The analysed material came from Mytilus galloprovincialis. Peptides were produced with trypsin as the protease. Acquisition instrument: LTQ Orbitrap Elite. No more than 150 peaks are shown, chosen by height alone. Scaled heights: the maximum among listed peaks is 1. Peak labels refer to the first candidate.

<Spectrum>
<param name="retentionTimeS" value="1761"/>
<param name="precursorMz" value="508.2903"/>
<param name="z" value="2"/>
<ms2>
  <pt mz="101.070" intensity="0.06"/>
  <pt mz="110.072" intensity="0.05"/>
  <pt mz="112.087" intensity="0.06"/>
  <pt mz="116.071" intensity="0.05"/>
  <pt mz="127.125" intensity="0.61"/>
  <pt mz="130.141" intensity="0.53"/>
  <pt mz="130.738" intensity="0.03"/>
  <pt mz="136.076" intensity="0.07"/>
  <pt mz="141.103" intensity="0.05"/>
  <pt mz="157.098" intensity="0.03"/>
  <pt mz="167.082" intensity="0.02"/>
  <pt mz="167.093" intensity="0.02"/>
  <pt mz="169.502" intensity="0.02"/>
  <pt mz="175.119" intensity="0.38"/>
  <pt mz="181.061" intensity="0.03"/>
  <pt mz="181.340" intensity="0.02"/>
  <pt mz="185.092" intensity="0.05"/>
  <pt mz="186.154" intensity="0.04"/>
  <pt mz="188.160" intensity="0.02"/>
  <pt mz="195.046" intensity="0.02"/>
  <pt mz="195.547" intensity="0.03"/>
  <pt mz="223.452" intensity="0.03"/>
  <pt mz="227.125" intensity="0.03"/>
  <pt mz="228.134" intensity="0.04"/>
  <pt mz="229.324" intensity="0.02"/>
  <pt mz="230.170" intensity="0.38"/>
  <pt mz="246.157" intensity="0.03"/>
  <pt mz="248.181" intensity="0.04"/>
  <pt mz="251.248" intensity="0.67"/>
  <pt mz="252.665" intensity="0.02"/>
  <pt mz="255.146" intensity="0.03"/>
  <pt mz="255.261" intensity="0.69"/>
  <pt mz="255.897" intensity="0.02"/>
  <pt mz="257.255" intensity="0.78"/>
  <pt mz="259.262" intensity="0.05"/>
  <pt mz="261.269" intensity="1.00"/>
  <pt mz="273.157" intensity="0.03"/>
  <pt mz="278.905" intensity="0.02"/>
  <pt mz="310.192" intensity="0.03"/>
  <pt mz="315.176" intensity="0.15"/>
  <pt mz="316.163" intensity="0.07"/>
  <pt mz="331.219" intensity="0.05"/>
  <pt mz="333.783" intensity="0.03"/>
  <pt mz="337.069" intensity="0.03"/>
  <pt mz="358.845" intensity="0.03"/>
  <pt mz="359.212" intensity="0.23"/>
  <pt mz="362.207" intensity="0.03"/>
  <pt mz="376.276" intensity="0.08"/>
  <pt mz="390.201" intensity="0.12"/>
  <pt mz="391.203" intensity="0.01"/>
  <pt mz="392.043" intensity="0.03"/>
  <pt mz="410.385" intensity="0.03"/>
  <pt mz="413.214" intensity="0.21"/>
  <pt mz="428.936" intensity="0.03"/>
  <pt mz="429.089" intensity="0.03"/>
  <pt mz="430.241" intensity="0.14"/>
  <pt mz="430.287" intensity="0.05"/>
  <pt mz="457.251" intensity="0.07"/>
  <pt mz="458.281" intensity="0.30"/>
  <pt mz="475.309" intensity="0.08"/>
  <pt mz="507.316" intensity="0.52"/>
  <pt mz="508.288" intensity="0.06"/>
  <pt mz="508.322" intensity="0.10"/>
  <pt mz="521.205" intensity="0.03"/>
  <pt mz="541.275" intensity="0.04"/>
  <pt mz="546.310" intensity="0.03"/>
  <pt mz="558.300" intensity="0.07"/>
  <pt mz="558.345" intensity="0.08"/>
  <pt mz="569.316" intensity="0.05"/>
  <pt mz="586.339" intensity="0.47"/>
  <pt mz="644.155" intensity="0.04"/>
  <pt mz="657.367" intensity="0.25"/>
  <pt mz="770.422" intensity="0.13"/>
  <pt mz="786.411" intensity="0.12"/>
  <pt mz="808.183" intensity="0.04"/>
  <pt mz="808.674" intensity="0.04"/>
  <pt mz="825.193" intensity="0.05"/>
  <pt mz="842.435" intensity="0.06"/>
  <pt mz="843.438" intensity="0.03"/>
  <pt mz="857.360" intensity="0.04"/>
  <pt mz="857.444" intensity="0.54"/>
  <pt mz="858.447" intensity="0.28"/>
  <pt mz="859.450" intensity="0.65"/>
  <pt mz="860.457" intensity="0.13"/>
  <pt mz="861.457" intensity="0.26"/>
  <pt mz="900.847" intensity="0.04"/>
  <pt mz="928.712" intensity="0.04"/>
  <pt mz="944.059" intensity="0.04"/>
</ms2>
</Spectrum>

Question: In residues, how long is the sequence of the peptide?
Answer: A total of 7 residues.

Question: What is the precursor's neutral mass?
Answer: Evaluating 2 × (m/z − 1.00728) gives 1014.566 Da.

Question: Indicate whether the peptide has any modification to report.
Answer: Yes, this peptide has a TMT 6/10/11-plex tag on the N-terminus.

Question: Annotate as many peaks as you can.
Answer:
  101.070 Q immonium
  112.087 R-17 immonium
  127.125 tag reporter
  130.141 tag reporter
  175.119 y1
  230.170 whole tag
  246.157 y2
  315.176 y3-18
  316.163 y3-17
  331.219 a1
  359.212 b1
  413.214 y4-17
  430.241 y4
  430.287 a2
  458.281 b2
  508.288 precursor(2+)
  541.275 y5-17
  558.300 y5
  558.345 a3
  569.316 b3-17
  586.339 b3
  657.367 y6
  770.422 b5

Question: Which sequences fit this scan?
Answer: [TMT6plex]-EVQPSAR 0.95

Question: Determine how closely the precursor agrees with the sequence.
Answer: The expected m/z is 508.2903, making the error -0.1 ppm.

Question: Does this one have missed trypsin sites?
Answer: Missed sites: 0.

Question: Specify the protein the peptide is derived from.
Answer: Uncharacterized protein (MGAL_10B016697, A0A8B6FPE6), residues 162 to 168.

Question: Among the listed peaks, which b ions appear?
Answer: b1, b2, b3 and b5.